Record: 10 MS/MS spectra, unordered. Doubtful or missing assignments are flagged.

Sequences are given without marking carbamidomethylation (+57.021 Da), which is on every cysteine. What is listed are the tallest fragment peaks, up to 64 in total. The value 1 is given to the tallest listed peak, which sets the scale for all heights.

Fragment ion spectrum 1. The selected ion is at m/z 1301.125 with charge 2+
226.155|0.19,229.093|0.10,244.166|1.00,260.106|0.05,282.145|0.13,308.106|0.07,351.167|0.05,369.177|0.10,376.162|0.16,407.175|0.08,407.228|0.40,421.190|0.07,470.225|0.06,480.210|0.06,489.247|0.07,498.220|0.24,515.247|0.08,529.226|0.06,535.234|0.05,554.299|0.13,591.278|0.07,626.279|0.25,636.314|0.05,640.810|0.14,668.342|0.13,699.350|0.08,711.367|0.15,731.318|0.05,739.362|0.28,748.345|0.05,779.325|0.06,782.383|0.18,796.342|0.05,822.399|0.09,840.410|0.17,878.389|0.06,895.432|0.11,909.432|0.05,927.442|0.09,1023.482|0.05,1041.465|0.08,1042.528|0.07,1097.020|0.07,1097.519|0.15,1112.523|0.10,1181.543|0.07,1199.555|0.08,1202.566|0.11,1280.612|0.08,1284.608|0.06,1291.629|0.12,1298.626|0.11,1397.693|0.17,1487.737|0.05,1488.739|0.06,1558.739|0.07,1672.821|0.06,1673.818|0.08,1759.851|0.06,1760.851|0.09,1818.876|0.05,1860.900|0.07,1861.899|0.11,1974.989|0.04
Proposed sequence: unknown

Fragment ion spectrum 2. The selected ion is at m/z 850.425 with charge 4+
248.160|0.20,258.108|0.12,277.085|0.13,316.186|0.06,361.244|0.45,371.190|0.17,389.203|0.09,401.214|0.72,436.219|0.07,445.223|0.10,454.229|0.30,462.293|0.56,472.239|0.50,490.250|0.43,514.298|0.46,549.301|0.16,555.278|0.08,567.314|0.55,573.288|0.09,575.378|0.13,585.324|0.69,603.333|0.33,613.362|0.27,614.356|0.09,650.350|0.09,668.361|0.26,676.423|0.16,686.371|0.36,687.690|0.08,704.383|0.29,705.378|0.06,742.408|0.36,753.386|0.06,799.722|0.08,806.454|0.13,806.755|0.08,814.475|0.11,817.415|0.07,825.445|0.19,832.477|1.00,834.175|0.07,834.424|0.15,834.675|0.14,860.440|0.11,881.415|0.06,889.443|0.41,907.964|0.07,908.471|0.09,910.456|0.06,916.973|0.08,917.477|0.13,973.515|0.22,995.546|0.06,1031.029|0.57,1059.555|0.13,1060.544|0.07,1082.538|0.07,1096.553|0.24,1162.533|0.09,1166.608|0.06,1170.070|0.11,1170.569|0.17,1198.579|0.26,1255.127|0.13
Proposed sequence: LQEARPCVIVSNHQSILDMM[Oxidation]GLM[Oxidation]EVLPER via the M+1 peak
ID confidence: 95%
Could also be: LQEARPCVIVSNHQSILDM[Oxidation]MGLM[Oxidation]EVLPER via the M+1 peak (5%)
Molecular formula: C143H241N41O46S4 | Intensity explained: 42% | Backbone bonds with an ion: 13 of 28 | Protein match: 1-acyl-sn-glycerol-3-phosphate acyltransferase beta (AGPAT2, O15120) | Residues: 86-114
Annotated peaks for the first candidate:
248.160|0.20 = ?,258.108|0.12 = ?,277.085|0.13 = ?,316.186|0.06 = ?,361.244|0.45 = ?,371.190|0.17 = b3,389.203|0.09 = ?,401.214|0.72 = y3,436.219|0.07 = y7-H2O²⁺,445.223|0.10 = y7²⁺,454.229|0.30 = ?,462.293|0.56 = ?,472.239|0.50 = ?,490.250|0.43 = ?,514.298|0.46 = y4,549.301|0.16 = ?,555.278|0.08 = ?,567.314|0.55 = ?,573.288|0.09 = ?,575.378|0.13 = ?,585.324|0.69 = ?,603.333|0.33 = ?,613.362|0.27 = y5,614.356|0.09 = y5 iso1,650.350|0.09 = ?,668.361|0.26 = ?,676.423|0.16 = ?,686.371|0.36 = ?,687.690|0.08 = b18³⁺,704.383|0.29 = ?,705.378|0.06 = ?,742.408|0.36 = y6,753.386|0.06 = ?,799.722|0.08 = ?,806.454|0.13 = ?,806.755|0.08 = ?,814.475|0.11 = ?,817.415|0.07 = ?,825.445|0.19 = y7-CH4SO,832.477|1.00 = ?,834.175|0.07 = precursor-CH4SO⁴⁺,834.424|0.15 = precursor-CH4SO⁴⁺ iso1,834.675|0.14 = precursor-CH4SO⁴⁺ iso2,860.440|0.11 = b15²⁺,881.415|0.06 = ?,889.443|0.41 = y7,907.964|0.07 = b16-H2O²⁺,908.471|0.09 = b16-NH3²⁺,910.456|0.06 = ?,916.973|0.08 = b16²⁺,917.477|0.13 = b16²⁺ iso1,973.515|0.22 = b17²⁺,995.546|0.06 = y9-CH4SO,1031.029|0.57 = b18²⁺,1059.555|0.13 = y9,1060.544|0.07 = y9 iso1,1082.538|0.07 = ?,1096.553|0.24 = b19²⁺,1162.533|0.09 = ?,1166.608|0.06 = ?,1170.070|0.11 = b20²⁺,1170.569|0.17 = b20²⁺ iso1,1198.579|0.26 = b21²⁺,1255.127|0.13 = b22²⁺

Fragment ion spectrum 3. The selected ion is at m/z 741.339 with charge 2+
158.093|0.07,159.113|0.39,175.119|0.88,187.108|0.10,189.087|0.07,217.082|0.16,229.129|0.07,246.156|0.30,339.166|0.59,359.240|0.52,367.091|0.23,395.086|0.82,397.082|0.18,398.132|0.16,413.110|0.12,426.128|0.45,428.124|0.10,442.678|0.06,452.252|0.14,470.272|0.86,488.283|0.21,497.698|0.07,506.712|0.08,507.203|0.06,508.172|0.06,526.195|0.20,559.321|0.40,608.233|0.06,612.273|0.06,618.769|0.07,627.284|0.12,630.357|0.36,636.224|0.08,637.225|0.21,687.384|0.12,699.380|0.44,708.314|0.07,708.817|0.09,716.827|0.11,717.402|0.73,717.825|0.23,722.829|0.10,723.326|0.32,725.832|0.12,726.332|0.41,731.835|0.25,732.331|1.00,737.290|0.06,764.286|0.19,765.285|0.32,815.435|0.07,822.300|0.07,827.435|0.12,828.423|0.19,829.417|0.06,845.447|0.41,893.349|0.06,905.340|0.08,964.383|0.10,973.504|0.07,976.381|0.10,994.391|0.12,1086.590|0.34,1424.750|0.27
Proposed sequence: none found

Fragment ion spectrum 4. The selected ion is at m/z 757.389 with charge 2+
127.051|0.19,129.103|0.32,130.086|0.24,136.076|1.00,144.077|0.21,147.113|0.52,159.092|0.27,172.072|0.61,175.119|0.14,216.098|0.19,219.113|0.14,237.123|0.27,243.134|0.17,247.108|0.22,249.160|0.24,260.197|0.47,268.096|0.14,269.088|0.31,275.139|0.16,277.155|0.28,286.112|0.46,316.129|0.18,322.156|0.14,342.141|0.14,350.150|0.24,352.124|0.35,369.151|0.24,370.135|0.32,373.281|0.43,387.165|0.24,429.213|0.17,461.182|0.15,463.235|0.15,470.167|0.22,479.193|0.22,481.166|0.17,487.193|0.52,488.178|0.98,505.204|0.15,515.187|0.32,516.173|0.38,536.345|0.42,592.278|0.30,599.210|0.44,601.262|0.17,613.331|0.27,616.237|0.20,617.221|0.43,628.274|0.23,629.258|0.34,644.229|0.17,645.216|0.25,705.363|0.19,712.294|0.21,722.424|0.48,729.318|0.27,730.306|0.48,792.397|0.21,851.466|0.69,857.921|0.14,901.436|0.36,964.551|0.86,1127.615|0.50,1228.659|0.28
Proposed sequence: no peptide assigned

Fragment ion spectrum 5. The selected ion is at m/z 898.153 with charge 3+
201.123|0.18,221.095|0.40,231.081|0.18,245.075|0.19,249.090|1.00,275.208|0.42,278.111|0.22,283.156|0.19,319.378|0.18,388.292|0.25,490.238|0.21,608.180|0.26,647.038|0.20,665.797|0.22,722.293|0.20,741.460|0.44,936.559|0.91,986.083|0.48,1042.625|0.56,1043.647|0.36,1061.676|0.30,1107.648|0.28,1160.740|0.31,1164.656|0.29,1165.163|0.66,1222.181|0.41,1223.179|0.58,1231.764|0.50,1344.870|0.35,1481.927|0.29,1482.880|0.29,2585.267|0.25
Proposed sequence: M[Oxidation]TDDELVYNIHLAVNFLVSLLKK via the M+1 peak
ID confidence: 99%
Molecular formula: C123H199N29O36S | Intensity explained: 80% | Backbone bonds with an ion: 12 of 22 | Protein match: Large ribosomal subunit protein uL1 (RPL10A, P62906) | Residues: 174-196
Annotated peaks:
201.123|0.18 = int SL,221.095|0.40 = a2,231.081|0.18 = b2-H2O,245.075|0.19 = int DE,249.090|1.00 = b2,275.208|0.42 = y2,278.111|0.22 = int YN,283.156|0.19 = ?,319.378|0.18 = ?,388.292|0.25 = y3,490.238|0.21 = ?,608.180|0.26 = b5,647.038|0.20 = ?,665.797|0.22 = b11-NH3²⁺,722.293|0.20 = ?,741.460|0.44 = y13²⁺,936.559|0.91 = y16²⁺,986.083|0.48 = y17²⁺,1042.625|0.56 = y18²⁺,1043.647|0.36 = y9-H2O,1061.676|0.30 = y9,1107.648|0.28 = ?,1160.740|0.31 = y10,1164.656|0.29 = y20²⁺,1165.163|0.66 = y20²⁺ iso1,1222.181|0.41 = y21²⁺,1223.179|0.58 = ?,1231.764|0.50 = y11,1344.870|0.35 = y12,1481.927|0.29 = y13,1482.880|0.29 = ?,2585.267|0.25 = ?

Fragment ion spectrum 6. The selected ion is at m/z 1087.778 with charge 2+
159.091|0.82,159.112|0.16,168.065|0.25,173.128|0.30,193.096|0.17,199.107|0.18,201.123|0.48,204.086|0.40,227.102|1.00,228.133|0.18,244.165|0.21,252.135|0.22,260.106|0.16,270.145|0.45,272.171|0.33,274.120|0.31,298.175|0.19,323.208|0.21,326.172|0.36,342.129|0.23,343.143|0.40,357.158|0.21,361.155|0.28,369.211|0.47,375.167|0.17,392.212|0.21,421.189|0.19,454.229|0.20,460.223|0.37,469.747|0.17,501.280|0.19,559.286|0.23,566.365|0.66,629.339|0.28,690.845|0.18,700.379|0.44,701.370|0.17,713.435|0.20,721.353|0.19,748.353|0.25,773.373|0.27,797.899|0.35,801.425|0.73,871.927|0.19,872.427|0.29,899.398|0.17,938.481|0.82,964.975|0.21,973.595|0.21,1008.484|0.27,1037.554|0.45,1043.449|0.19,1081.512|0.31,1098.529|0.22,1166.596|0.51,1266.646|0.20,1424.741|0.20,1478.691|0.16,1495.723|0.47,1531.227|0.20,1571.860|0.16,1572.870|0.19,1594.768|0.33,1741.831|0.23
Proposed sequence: not identified

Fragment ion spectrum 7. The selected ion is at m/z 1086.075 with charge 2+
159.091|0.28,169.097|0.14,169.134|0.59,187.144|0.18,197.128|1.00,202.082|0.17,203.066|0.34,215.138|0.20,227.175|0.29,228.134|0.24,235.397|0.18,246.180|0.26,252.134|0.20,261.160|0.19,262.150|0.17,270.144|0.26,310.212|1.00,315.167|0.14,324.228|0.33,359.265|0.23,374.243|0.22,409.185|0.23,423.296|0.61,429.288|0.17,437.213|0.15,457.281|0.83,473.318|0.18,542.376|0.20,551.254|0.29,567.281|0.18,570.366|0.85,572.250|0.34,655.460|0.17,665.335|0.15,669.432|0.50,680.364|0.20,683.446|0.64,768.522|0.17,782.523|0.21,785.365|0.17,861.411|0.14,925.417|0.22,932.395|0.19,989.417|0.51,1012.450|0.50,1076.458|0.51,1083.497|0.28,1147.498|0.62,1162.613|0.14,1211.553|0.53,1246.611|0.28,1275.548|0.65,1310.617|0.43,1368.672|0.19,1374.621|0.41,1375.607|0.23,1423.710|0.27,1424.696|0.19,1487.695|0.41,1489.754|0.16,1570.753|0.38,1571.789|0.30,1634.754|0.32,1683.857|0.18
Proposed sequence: LLPVIFLVQASGM[Oxidation]NVYM[Oxidation]SR via the M+1 peak
ID confidence: 99%
Molecular formula: C98H160N24O27S2 | Intensity explained: 64% | Backbone bonds with an ion: 15 of 18 | Protein match: Sideroflexin-4 (SFXN4, Q6P4A7) | Residues: 199-217
Annotated peaks:
159.091|0.28 = ?,169.097|0.14 = ?,169.134|0.59 = ?,187.144|0.18 = ?,197.128|1.00 = ?,202.082|0.17 = ?,203.066|0.34 = ?,215.138|0.20 = ?,227.175|0.29 = b2,228.134|0.24 = ?,235.397|0.18 = ?,246.180|0.26 = ?,252.134|0.20 = ?,261.160|0.19 = ?,262.150|0.17 = y2,270.144|0.26 = ?,310.212|1.00 = int LPV,315.167|0.14 = ?,324.228|0.33 = b3,359.265|0.23 = ?,374.243|0.22 = int IFL,409.185|0.23 = y3,423.296|0.61 = b4,429.288|0.17 = ?,437.213|0.15 = ?,457.281|0.83 = int PVIF,473.318|0.18 = int VIFL,542.376|0.20 = ?,551.254|0.29 = ?,567.281|0.18 = ?,570.366|0.85 = int PVIFL,572.250|0.34 = y4,655.460|0.17 = a6,665.335|0.15 = ?,669.432|0.50 = int PVIFLV,680.364|0.20 = ?,683.446|0.64 = b6,768.522|0.17 = ?,782.523|0.21 = ?,785.365|0.17 = y6,861.411|0.14 = ?,925.417|0.22 = y8-CH4SO,932.395|0.19 = y7,989.417|0.51 = y8,1012.450|0.50 = y9-CH4SO,1076.458|0.51 = y9,1083.497|0.28 = y10-CH4SO,1147.498|0.62 = y10,1162.613|0.14 = ?,1211.553|0.53 = y11-CH4SO,1246.611|0.28 = ?,1275.548|0.65 = y11,1310.617|0.43 = y12-CH4SO,1368.672|0.19 = ?,1374.621|0.41 = y12,1375.607|0.23 = y12 iso1,1423.710|0.27 = y13-CH4SO,1424.696|0.19 = y13-CH4SO iso1,1487.695|0.41 = y13,1489.754|0.16 = ?,1570.753|0.38 = y14-CH4SO,1571.789|0.30 = ?,1634.754|0.32 = y14,1683.857|0.18 = y15-CH4SO

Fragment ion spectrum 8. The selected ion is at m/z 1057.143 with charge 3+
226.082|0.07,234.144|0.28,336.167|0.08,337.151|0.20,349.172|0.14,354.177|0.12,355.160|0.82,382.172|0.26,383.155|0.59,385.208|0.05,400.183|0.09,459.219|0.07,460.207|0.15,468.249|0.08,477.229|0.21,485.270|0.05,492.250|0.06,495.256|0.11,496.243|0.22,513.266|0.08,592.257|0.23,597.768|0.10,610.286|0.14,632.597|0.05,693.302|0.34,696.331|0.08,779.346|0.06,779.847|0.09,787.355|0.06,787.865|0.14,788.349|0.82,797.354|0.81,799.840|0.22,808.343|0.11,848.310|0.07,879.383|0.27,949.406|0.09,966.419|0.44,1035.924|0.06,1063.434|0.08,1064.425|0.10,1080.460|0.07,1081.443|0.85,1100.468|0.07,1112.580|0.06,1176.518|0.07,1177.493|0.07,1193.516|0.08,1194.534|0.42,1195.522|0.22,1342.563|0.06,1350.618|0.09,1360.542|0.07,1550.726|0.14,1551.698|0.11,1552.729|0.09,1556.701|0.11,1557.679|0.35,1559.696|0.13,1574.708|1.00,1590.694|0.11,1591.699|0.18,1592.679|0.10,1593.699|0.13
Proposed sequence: no peptide assigned

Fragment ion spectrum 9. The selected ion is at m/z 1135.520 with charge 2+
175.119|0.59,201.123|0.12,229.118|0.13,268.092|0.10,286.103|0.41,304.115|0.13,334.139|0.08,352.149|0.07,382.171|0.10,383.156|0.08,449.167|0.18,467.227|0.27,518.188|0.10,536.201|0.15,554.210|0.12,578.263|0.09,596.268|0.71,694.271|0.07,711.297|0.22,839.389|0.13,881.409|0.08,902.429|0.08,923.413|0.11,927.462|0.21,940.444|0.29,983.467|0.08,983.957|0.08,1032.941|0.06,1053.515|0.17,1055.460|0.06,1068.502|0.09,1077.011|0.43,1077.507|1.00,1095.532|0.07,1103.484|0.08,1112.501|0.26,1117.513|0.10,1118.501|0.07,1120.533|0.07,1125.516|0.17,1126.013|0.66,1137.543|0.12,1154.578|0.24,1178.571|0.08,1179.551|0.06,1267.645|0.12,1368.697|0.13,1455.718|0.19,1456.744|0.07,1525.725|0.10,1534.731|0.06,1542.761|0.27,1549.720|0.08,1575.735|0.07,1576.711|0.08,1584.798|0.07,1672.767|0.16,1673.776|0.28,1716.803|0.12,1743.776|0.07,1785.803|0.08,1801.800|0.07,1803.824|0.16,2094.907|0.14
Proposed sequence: no confident match

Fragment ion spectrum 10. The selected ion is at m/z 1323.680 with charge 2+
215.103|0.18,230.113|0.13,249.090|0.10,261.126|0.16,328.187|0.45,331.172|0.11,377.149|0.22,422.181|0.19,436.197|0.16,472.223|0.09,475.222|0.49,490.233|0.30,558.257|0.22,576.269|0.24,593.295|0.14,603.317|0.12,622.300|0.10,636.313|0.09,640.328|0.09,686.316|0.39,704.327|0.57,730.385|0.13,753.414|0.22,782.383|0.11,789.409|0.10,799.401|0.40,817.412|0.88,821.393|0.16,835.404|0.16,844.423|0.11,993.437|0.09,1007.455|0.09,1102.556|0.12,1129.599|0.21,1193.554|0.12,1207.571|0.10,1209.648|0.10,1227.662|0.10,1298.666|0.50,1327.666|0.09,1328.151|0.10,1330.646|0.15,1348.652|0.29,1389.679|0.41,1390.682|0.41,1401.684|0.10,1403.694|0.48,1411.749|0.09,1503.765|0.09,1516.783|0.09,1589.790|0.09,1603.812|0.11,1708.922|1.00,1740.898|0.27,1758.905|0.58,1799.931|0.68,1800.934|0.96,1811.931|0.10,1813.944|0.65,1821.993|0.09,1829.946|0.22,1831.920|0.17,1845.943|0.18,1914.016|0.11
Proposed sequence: no confident match

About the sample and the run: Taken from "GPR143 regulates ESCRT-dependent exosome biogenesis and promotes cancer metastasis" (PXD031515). Biological source: Homo sapiens. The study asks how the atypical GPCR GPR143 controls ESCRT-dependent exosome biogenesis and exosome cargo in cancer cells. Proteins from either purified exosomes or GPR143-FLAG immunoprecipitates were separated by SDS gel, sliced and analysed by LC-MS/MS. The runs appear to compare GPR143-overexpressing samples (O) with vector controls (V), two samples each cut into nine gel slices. For these measurements the instrument was Q Exactive.